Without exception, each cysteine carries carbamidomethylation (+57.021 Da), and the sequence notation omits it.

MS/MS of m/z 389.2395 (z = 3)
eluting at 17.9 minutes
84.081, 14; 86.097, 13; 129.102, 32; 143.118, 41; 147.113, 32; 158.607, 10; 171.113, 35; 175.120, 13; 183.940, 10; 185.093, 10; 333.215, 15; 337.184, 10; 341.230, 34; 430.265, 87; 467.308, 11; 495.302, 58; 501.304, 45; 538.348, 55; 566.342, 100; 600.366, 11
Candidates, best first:
1. RLAPGAVAPSVK (very strong, 99%)
Modified residues: none; Elemental formula: C52H92N16O14; Calculated monoisotopic mass: 1164.6979 Da; Error: -1.0 ppm; Intensity explained: 93%; Backbone bonds with an ion: 7 of 11; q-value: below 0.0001; Order taken from the database: R1-A3, P4-G5, S10-V11
Annotation:
84.081 → imm. K-NH3
86.097 → imm. L/I
129.102 → y1-H2O
143.118 → internal-AV-CO
147.113 → y1
171.113 → internal-AV
185.093 → internal-PS
333.215 → y3
341.230 → b3
430.265 → y4
467.308 → a5
495.302 → b5
501.304 → y5
538.348 → a6
566.342 → b6
600.366 → y6

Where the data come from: Sample origin: Microbacterium sp. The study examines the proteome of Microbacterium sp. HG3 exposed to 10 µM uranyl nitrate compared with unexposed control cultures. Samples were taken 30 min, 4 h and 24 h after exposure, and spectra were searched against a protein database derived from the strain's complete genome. Sample details: strain: HG3. Protease used: trypsin. Spectrometer: Q Exactive HF.